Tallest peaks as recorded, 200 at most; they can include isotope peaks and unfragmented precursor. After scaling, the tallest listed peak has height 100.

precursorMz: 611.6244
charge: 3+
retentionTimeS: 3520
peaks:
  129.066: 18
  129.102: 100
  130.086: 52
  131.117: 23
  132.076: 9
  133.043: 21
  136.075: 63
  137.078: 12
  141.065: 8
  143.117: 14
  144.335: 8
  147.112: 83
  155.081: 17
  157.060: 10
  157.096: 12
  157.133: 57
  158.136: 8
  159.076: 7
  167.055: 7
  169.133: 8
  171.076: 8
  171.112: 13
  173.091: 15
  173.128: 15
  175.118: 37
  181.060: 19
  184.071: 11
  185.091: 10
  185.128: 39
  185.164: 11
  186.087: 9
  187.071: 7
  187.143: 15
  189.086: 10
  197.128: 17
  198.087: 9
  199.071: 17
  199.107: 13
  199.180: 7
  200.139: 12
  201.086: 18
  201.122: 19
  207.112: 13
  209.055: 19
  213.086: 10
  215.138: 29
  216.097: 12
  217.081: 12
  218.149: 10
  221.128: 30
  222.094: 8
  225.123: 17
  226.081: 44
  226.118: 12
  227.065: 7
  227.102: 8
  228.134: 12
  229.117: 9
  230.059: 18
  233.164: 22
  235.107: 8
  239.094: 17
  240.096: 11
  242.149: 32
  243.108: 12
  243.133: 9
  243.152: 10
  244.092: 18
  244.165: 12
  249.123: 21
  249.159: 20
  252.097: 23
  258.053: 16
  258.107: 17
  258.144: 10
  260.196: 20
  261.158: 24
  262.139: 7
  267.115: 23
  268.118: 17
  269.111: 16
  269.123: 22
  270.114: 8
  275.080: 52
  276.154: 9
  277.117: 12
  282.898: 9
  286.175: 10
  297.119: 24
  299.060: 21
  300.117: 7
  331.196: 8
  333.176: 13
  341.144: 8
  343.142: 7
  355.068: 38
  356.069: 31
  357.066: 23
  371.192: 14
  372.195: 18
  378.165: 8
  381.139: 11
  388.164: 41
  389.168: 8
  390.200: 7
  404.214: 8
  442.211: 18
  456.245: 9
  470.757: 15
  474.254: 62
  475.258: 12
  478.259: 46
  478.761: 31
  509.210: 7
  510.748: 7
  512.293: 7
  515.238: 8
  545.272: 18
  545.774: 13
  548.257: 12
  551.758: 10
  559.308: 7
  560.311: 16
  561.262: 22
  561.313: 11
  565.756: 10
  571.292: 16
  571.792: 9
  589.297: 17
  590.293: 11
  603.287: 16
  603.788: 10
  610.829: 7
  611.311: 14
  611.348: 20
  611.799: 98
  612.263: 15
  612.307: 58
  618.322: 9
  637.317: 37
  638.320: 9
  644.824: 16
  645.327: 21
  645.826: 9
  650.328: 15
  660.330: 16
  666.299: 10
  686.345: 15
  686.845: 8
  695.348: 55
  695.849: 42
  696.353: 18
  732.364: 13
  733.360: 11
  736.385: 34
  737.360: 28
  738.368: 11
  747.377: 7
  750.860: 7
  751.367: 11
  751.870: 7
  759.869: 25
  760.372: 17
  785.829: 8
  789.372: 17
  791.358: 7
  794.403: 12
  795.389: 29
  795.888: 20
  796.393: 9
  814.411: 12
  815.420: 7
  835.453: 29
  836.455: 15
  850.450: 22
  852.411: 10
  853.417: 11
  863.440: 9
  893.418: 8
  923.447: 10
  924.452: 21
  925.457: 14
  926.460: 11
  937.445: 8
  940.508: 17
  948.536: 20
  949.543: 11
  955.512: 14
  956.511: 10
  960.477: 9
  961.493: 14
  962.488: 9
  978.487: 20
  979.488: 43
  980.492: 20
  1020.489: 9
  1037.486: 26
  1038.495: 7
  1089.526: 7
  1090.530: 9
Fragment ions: 129.102 -> y1-H2O, 130.086 -> y1-NH3, 133.043 -> immonium C(cam), 147.112 -> y1, 187.143 -> y3^2+, 216.097 -> a2, 226.081 -> b2-H2O, 227.065 -> b2-NH3, 244.092 -> b2, 260.196 -> y2, 297.119 -> b3-H2O, 378.165 -> int ETF, 478.259 -> y7^2+, 478.761 -> y7^2+ 13C, 571.292 -> y9^2+, 571.792 -> y9^2+ 13C, 644.824 -> y10^2+, 645.327 -> y5-NH3, 686.345 -> y11-H2O^2+, 686.845 -> y11-H2O^2+ 13C, 695.348 -> y11^2+, 695.849 -> y11^2+ 13C, 696.353 -> y11^2+ 13C2, 750.860 -> y12-H2O^2+, 751.367 -> y12-H2O^2+ 13C, 751.870 -> y12-H2O^2+ 13C2, 759.869 -> y12^2+, 760.372 -> y12^2+ 13C, 795.389 -> y13^2+, 795.888 -> y13^2+ 13C, 796.393 -> y13^2+ 13C2, 852.411 -> y14^2+, 955.512 -> y7, 956.511 -> y7 13C
Leading candidate: ENAETFADHREC(+57.02)ILK
Match probability: 0.99
Could also be: none
Modifications: carbamidomethylation on C12; Theoretical neutral mass: 1831.8523 Da; Cleavages seen: 10 of 14; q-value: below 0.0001; Protein's organism: Sparus aurata; Observed mass: 1831.851 Da
Likely also present: C(+57.02)NLVVYPTEK, charge 2, m/z 611.81; its peaks: 275.080 -> b2, 276.154 -> y2, 388.164 -> b3, 474.254 -> y4, 637.317 -> y5, 736.385 -> y6, 835.453 -> y7, 948.536 -> y8

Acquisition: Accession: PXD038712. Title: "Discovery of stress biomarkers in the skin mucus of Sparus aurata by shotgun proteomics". The sample originates from Sparus aurata. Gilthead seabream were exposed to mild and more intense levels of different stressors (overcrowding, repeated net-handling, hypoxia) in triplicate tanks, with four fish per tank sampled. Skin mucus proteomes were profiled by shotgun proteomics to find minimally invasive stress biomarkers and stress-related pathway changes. Conditions of this sample: material: skin mucus; treatment: hypoxia. The protein sample was treated with trypsin for digestion. Note that the instrument was Q Exactive.